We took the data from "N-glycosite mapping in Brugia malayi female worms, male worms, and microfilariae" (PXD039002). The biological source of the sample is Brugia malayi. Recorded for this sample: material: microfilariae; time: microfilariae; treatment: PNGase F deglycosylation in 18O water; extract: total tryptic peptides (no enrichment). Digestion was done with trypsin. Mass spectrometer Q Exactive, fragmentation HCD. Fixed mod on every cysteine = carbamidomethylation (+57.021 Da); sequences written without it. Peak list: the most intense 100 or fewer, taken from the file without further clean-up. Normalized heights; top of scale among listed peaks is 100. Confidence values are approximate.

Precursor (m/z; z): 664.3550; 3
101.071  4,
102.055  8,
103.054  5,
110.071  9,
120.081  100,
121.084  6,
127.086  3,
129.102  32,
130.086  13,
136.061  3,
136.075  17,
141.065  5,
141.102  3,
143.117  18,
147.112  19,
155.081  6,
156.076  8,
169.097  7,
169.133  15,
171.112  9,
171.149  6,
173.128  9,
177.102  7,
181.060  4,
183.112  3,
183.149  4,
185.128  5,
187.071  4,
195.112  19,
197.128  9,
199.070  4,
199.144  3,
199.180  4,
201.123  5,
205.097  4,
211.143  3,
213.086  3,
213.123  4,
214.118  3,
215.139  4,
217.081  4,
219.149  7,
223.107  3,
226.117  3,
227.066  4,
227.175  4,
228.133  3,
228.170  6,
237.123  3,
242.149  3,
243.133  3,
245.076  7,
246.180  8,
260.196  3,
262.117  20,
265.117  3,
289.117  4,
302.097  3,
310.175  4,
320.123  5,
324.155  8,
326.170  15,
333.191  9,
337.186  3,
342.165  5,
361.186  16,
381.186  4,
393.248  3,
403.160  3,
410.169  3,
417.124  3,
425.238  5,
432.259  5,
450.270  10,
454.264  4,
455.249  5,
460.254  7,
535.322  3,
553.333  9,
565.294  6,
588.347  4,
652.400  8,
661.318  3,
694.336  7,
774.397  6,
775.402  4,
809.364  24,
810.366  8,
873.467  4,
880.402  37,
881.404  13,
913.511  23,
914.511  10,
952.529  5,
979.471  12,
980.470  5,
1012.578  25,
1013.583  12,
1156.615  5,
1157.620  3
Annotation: y1 +K = 147.11 | y2 +V = 246.18 | y3 +F = 393.25 | y3(2+) = 197.13 | y4 +G = 450.27 | y5 +D = 565.29 | y6 +E = 694.34 | y7 +D = 809.36 | y8 +A = 880.40 | y9 +V = 979.47 | b3 +GGF = 262.12 | b4 +V = 361.19 | b5 +V = 460.25 | b6 +K = 588.35 | b9 +PVE = 913.51 | b10 +V = 1012.58 | y1-H2O = 129.10 | y1-NH3 = 130.09 | y2-H2O = 228.17 | y4-H2O = 432.26 | a4 = 333.19 | internal VA-CO = 143.12 | internal VA = 171.11 | internal VV-CO = 171.15 | internal GF-CO = 177.10 | internal AD = 187.07 | internal VV = 199.14 | internal GF = 205.10 | internal DE-CO = 217.08 | internal DE-H2O = 227.07 | internal DE = 245.08 | internal EDG = 302.10 | internal DGF = 320.12 | internal PVE = 326.17 | internal DEDG = 417.12 | internal PVEV = 425.24 | internal KPVE = 454.26 | E immonium = 102.06 | F immonium = 120.08 | F immonium 13C = 121.08 | y7 13C = 810.37 | y8 13C = 881.40 | b9 13C = 914.51 | y9 13C = 980.47 | b10 13C = 1013.58
Sequences that fit:
1) GGFVVKPVEVVADEDGFVK - 0.99
PTMs: none | Formula: C92H143N21O28 | Monoisotopic mass: 1990.0411 Da | Precursor mass error: +1.0 ppm | Observed mass: 1990.043 Da